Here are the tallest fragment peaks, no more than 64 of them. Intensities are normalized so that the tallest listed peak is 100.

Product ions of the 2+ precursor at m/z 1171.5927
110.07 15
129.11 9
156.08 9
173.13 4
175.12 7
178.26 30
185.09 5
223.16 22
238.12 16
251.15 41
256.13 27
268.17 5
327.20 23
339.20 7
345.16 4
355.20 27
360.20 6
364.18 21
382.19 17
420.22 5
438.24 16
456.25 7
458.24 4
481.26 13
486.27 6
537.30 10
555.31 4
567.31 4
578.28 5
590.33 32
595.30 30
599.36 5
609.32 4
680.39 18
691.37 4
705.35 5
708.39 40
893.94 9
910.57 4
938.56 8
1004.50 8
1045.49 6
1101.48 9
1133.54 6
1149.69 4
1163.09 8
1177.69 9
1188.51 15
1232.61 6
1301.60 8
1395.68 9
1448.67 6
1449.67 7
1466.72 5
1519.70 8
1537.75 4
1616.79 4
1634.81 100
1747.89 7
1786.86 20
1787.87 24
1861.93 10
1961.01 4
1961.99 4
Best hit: HLMVNIPAAYVEAVEDGSVATR (0.99)
Modified residues: none | Monoisotopic mass: 2341.1736 Da | Bond coverage: 14 of 21 | Source protein: Peptidoglycan binding protein (Involved in cell wall degradation) (RHE_CH01507, Q2KA26) | Position in protein: 198-219 | Taxon: Rhizobium etli | Neutral mass: 2341.171 Da | Order taken from the database: H1-L2, A13-E15, G17-T21
Fragment ions:
imm(H)	110.07
y1	175.12
a2	223.16
b2	251.15
int. VNI	327.20
int. MVN	345.16
b3-H2O	364.18
b3	382.19
int. LMVN	458.24
b4	481.26
a5	567.31
b5-NH3	578.28
y6	590.33
b5	595.30
a6	680.39
b6-NH3	691.37
y7	705.35
b6	708.39
y10	1004.50
y11	1133.54
precursor-NH3^2	1163.09
y12	1232.61
y13	1395.68
y14	1466.72
y15	1537.75
y16-H2O	1616.79
y16	1634.81
y17	1747.89
y18	1861.93
y19	1961.01

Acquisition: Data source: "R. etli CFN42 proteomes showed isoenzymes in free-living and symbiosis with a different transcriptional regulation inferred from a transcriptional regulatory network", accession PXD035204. The biological material was derived from Rhizobium etli CFN 42. Experimental condition: strain: CFN42; material: free-living cells; setting: free-living culture; time: 6 h growth; medium: minimal medium with ammonium chloride and succinate. The proteins were cleaved with trypsin. Setup: LTQ, HCD.